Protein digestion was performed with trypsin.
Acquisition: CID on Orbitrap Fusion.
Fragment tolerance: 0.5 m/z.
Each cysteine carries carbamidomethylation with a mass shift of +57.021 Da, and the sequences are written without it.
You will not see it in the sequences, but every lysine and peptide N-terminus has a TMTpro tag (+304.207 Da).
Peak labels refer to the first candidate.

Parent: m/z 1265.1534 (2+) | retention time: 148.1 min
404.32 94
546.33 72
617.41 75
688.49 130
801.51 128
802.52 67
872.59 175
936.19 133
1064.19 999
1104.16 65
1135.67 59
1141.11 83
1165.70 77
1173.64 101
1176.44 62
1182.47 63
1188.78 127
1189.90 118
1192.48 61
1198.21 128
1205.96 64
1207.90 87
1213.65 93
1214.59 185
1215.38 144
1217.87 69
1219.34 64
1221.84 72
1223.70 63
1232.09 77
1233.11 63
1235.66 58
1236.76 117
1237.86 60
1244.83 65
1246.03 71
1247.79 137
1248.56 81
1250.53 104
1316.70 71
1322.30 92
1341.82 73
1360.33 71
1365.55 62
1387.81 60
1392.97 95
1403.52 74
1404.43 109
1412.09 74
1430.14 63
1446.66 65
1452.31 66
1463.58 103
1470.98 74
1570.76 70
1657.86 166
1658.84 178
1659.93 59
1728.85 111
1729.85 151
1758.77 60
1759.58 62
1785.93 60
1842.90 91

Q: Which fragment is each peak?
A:
1213.65  y9
1570.76  y12 +TQQ
1657.86  y13 +S
1728.85  y14 +A
546.33  b2 +LQ
617.41  b3 +A
688.49  b4 +A
801.51  b5 +L
872.59  b6 +A
1188.78  b9 +STQ
1316.70  b10 +Q
802.52  b5 isotope
1189.90  b9 isotope
1658.84  y13 isotope

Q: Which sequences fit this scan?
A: LQAALASTQQFQQMFDELR (prob. 0.99)

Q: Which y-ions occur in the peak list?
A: y9, y12, y13 and y14.